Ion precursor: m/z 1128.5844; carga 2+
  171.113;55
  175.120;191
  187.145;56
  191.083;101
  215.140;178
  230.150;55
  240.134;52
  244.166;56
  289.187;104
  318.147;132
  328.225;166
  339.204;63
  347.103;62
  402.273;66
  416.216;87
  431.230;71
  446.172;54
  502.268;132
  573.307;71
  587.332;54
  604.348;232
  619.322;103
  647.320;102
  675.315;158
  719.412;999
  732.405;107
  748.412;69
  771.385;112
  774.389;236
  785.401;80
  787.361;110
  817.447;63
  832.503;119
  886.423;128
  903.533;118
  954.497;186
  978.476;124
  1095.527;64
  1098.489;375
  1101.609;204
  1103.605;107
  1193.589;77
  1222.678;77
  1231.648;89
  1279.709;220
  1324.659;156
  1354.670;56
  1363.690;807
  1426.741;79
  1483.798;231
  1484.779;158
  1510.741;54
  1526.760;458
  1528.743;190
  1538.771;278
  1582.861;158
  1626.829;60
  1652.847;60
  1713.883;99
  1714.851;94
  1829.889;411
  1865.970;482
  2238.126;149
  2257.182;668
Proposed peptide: TLLVPGDHVLIPN[Deamidated]DAYGGTFR
Estimated confidence: 0.85
Could also be: n/a
Mods: deamidation on N13; Theoretical neutral mass: 2255.1586 Da; Error: -1.9 ppm; Intensity explained: 15%; Backbone bonds with an ion: 7 of 20; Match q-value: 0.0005; Protein match: Cystathionine gamma-synthase (metB1, A0ABY3YZB0); Precursor neutral mass: 2255.154 Da
Ion assignments:
  171.113;55 (unassigned)
  175.120;191 (y1)
  187.145;56 (a2)
  191.083;101 (unassigned)
  215.140;178 (b2)
  230.150;55 (unassigned)
  240.134;52 (unassigned)
  244.166;56 (unassigned)
  289.187;104 (unassigned)
  318.147;132 (unassigned)
  328.225;166 (b3)
  339.204;63 (unassigned)
  347.103;62 (unassigned)
  402.273;66 (unassigned)
  416.216;87 (unassigned)
  431.230;71 (unassigned)
  446.172;54 (unassigned)
  502.268;132 (unassigned)
  573.307;71 (unassigned)
  587.332;54 (unassigned)
  604.348;232 (unassigned)
  619.322;103 (unassigned)
  647.320;102 (unassigned)
  675.315;158 (unassigned)
  719.412;999 (unassigned)
  732.405;107 (unassigned)
  748.412;69 (unassigned)
  771.385;112 (y7)
  774.389;236 (unassigned)
  785.401;80 (unassigned)
  787.361;110 (unassigned)
  817.447;63 (unassigned)
  832.503;119 (unassigned)
  886.423;128 (unassigned)
  903.533;118 (unassigned)
  954.497;186 (unassigned)
  978.476;124 (unassigned)
  1095.527;64 (unassigned)
  1098.489;375 (y10)
  1101.609;204 (unassigned)
  1103.605;107 (unassigned)
  1193.589;77 (unassigned)
  1222.678;77 (unassigned)
  1231.648;89 (unassigned)
  1279.709;220 (unassigned)
  1324.659;156 (y12)
  1354.670;56 (unassigned)
  1363.690;807 (unassigned)
  1426.741;79 (unassigned)
  1483.798;231 (unassigned)
  1484.779;158 (unassigned)
  1510.741;54 (unassigned)
  1526.760;458 (unassigned)
  1528.743;190 (unassigned)
  1538.771;278 (unassigned)
  1582.861;158 (unassigned)
  1626.829;60 (unassigned)
  1652.847;60 (unassigned)
  1713.883;99 (unassigned)
  1714.851;94 (unassigned)
  1829.889;411 (y17)
  1865.970;482 (unassigned)
  2238.126;149 (unassigned)
  2257.182;668 (unassigned)

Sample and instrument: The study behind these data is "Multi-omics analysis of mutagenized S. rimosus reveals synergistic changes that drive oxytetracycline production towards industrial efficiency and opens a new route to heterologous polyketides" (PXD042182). The sample analysed here came from Streptomyces rimosus subsp. rimosus. Sample conditions: material: cells. Protein digestion was performed with trypsin. The mass spectrometer used for acquisition was Q Exactive HF. These are deconvoluted peaks, so an ion of higher charge, the precursor included, can appear at its 1+ m/z.